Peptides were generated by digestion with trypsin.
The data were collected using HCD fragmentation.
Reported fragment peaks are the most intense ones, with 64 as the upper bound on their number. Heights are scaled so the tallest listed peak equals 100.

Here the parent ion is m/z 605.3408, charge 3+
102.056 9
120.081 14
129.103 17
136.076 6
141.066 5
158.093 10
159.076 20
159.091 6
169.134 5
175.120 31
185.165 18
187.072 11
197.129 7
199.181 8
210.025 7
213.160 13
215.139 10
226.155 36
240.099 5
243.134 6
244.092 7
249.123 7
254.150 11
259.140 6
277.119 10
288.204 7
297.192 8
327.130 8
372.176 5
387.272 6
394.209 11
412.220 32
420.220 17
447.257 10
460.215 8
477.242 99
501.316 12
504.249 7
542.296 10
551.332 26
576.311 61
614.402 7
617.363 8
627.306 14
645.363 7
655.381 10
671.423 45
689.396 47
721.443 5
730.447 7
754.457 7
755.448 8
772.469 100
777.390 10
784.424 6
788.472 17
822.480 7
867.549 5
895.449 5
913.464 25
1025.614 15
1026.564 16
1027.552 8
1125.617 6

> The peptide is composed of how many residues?
It contains 17 residues.

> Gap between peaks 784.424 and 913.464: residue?
The spacing comes out at 129.040. That corresponds to glutamate (E), residue mass 129.043.

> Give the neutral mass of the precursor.
The value is 1813.001 Da, the product of (m/z − 1.00728) and 3.

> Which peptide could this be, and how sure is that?
LDKGQIQ[Deamidated]EIVLVGGSTR [99%]

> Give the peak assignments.
175.120 y1; 420.220 y4; 477.242 y5; 576.311 y6; 689.396 y7; 788.472 y8; 542.296 b5; 655.381 b6; 784.424 b7; 913.464 b8; 1026.564 b9; 1125.617 b10; 158.093 y1-NH3; 259.140 y2-NH3; 460.215 y5-NH3; 895.449 b8-H2O; 372.176 int IQ[Deamidated]E; 102.056 Imm-E

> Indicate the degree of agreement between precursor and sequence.
That is an error of +3.3 ppm, since the calculated m/z is 605.3388.

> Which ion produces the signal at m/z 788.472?
m/z 788.472 is y8: the last 8 residues (VLVGGSTR), charge 1+.